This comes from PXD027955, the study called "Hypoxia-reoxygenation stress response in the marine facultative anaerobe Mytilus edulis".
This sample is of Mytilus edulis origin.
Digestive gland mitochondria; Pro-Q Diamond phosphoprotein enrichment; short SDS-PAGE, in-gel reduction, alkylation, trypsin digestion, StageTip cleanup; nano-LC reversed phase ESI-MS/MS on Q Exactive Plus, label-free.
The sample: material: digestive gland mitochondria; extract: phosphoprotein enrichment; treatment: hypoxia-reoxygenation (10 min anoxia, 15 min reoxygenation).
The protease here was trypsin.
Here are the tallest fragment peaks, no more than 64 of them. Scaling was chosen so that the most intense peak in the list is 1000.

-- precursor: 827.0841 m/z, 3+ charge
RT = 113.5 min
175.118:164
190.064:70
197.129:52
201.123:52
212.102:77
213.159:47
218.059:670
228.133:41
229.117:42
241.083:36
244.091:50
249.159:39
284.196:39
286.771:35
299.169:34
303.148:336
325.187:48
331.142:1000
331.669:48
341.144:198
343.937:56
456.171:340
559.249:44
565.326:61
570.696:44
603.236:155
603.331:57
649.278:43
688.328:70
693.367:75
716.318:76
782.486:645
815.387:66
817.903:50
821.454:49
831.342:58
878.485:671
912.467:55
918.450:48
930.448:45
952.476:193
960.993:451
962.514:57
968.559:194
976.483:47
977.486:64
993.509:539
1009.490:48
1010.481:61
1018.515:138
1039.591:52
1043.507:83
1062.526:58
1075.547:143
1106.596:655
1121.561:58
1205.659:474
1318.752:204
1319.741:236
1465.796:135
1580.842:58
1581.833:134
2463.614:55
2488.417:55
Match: C(cam)GILDPNEDFLVIDGKEFNKR
Certainty: 0.99
Explained intensity: 72% | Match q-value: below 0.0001 | Protein match: Calcium-transporting ATPase (MEDL_42042, A0A8S3TCB2) | Protein positions: 740-760 | Measured neutral mass: 2478.230 Da | Order not fixed by the main ion series: C1-G2, N7-E8, E17-K20
Fragment matches:
175.118:164 [y1]
190.064:70 [a2]
197.129:52 [unassigned]
201.123:52 [internal LD-CO]
212.102:77 [internal PN]
213.159:47 [internal LV]
218.059:670 [b2]
228.133:41 [unassigned]
229.117:42 [internal LD]
241.083:36 [unassigned]
244.091:50 [internal NE]
249.159:39 [unassigned]
284.196:39 [internal GIL]
286.771:35 [unassigned]
299.169:34 [unassigned]
303.148:336 [a3]
325.187:48 [unassigned]
331.142:1000 [b3]
331.669:48 [unassigned]
341.144:198 [internal PNE]
343.937:56 [unassigned]
456.171:340 [internal DPNE]
559.249:44 [b5]
565.326:61 [unassigned]
570.696:44 [unassigned]
603.236:155 [internal PNEDF]
603.331:57 [y10²⁺]
649.278:43 [unassigned]
688.328:70 [unassigned]
693.367:75 [y5]
716.318:76 [internal PNEDFL]
782.486:645 [unassigned]
815.387:66 [unassigned]
817.903:50 [unassigned]
821.454:49 [y6]
831.342:58 [unassigned]
878.485:671 [y7]
912.467:55 [y15²⁺]
918.450:48 [unassigned]
930.448:45 [unassigned]
952.476:193 [y16-NH3²⁺]
960.993:451 [y16²⁺]
962.514:57 [unassigned]
968.559:194 [unassigned]
976.483:47 [y8-NH3]
977.486:64 [unassigned]
993.509:539 [y8]
1009.490:48 [y17-H2O²⁺]
1010.481:61 [unassigned]
1018.515:138 [y17²⁺]
1039.591:52 [unassigned]
1043.507:83 [unassigned]
1062.526:58 [unassigned]
1075.547:143 [unassigned]
1106.596:655 [y9]
1121.561:58 [unassigned]
1205.659:474 [y10]
1318.752:204 [y11]
1319.741:236 [unassigned]
1465.796:135 [y12]
1580.842:58 [y13]
1581.833:134 [unassigned]
2463.614:55 [unassigned]
2488.417:55 [unassigned]